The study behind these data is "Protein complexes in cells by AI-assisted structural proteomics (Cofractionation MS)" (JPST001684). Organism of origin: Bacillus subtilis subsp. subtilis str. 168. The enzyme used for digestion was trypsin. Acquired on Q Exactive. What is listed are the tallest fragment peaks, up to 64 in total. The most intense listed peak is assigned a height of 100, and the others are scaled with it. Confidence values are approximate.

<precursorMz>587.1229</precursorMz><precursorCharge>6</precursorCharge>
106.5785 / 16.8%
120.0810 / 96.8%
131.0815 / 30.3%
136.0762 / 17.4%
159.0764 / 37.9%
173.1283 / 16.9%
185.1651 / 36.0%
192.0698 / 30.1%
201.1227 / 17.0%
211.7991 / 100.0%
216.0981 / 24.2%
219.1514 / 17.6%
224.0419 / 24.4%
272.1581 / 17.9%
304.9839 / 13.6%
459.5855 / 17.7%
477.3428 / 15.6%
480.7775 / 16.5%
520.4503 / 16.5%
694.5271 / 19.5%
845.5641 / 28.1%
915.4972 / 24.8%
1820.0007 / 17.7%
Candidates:
1. SAIANAEHNYEMDANNLVISQAFVDEGPTLKR, probability 60%
Neutral mass: 3516.694 Da
Fragment ions:
120.0810 → F immonium
131.0815 → a2
136.0762 → Y immonium
159.0764 → b2
272.1581 → b3
915.4972 → y8